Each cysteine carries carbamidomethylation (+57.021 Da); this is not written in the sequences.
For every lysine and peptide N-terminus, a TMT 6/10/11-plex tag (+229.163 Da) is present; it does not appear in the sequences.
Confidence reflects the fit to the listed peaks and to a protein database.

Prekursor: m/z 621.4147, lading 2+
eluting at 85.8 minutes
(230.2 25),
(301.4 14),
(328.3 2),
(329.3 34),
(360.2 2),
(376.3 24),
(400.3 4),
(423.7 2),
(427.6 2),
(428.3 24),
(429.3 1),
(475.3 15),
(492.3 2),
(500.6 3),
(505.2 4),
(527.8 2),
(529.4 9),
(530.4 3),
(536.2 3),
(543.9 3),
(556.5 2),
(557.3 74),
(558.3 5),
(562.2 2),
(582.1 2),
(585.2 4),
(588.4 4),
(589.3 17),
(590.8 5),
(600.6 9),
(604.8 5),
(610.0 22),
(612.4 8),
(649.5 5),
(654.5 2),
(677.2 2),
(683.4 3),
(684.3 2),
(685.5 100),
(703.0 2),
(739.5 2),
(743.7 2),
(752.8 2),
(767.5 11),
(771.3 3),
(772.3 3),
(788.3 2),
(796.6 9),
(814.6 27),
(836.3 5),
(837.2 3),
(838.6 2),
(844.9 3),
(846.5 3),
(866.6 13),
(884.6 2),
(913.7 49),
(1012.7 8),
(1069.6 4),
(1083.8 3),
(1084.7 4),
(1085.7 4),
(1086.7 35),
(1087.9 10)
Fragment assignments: 376.3 y1; 475.3 y2; 588.4 y3; 685.5 y4; 814.6 y5; 913.7 y6; 329.3 b1; 428.3 b2; 557.3 b3; 654.5 b4; 767.5 b5; 866.6 b6; 796.6 y5-H2O; 301.4 a1; 400.3 a2; 529.4 a3; 838.6 a6; 612.4 precursor-H2O^2+; 429.3 b2 M+1; 558.3 b3 M+1
Best hit: VVEPIVK
Conf.: 99%
Modifications: only the fixed ones | Chemical formula: C53[13C]8H106N10[15N]2O14 | Precursor mass error: -1.0 ppm | Share of listed intensity explained: 65% | Backbone bonds with an ion: 6 of 6 | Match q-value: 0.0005 | Protein match: 26S proteasome non-ATPase regulatory subunit 1 B (PAPYR_5633, A0ABQ8UL47) | Residues: 704-710 | Measured neutral mass: 1240.815 Da | Residues whose order the peaks leave open: none

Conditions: The sample originates from Paratrimastix pyriformis. Sample details: material: cells; tmt channels: differential centrifugation subcellular fractions (LOPIT). The peptides come from proteins digested with trypsin. Instrument: Orbitrap Fusion, CID. Fragment masses are of low resolution, good to about 0.5 m/z.